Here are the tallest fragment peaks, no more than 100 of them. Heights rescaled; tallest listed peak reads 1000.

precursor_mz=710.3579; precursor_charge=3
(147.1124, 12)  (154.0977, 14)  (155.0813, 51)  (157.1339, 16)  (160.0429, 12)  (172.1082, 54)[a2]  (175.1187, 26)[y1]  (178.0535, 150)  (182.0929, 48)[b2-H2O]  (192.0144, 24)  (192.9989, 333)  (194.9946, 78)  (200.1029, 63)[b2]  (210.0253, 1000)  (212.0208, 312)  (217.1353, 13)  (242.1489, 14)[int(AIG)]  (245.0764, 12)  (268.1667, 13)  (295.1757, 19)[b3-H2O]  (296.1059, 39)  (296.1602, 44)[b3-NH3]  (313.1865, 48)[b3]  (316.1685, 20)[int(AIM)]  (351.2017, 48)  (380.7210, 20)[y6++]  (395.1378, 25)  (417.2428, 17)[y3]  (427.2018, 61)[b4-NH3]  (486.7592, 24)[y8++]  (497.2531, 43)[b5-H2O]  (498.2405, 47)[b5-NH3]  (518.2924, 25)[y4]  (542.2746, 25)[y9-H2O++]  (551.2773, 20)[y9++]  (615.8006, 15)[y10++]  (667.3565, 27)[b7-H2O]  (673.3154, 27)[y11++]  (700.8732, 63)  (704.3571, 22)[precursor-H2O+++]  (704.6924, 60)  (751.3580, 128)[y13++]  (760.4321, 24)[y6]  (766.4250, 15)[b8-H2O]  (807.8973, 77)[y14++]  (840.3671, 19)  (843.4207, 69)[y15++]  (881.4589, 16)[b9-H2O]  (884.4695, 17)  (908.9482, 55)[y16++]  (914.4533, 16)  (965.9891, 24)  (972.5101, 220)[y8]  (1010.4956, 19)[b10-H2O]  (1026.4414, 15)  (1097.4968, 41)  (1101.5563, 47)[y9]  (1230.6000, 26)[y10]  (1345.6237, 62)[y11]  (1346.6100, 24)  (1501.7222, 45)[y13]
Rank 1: QAIMAIGVDEEPDNKTLER (99%)
PTMs: none
Formula: C89H149N25O33S
Monoisotopic mass: 2128.0470 Da
Cleavages seen: 13 of 18
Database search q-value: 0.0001
Protein: D-3-phosphoglycerate dehydrogenase 2, chloroplastic (PGDH2, O04130)
Protein positions: 591-609
Order taken from the database: Q1-A2, G7-V8, P12-D13, N14-K15, L17-E18

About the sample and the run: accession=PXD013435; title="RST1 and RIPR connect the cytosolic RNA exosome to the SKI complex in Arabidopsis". Source organism: Arabidopsis thaliana. Flower buds lysed in Tris/NaCl/Triton buffer; anti-GFP (or anti-HA control) magnetic microbead IP on MACS columns; on-bead elution, trypsin digestion; nanoLC-MS/MS on EASY-nLC 1000 with Q Exactive Plus. Conditions of this sample: strain: Col-0; material: flower buds. Digestion protease: trypsin.